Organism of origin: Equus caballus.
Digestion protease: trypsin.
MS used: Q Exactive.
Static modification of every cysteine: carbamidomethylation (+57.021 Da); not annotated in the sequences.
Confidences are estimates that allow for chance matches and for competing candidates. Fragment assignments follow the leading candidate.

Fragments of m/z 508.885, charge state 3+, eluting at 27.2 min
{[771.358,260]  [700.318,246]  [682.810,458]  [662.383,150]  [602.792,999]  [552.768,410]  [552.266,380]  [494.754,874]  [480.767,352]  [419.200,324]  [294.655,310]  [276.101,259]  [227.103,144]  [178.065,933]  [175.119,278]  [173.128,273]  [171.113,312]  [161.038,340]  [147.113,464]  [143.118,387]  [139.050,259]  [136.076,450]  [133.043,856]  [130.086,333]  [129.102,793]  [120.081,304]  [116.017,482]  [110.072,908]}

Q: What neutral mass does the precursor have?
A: 1523.633 Da, the result of (m/z minus 1.00728) times 3.

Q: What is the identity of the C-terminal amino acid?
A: Cysteine, written C.

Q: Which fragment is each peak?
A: 276.101 (y2+); 294.655 (y4++); 494.754 (y8++); 552.266 (y9++); 602.792 (y10++); 682.810 (y11++); 161.038 (y1-H2O+); 700.318 (y5-NH3+); 771.358 (y6-NH3+); 133.043 (a1+); 552.768 (y9++ isotope)

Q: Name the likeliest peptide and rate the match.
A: CCTDSLAERRPC
How sure: near certain
Other contenders: none in contention

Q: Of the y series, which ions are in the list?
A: y2, y4, y8, y9, y10 and y11.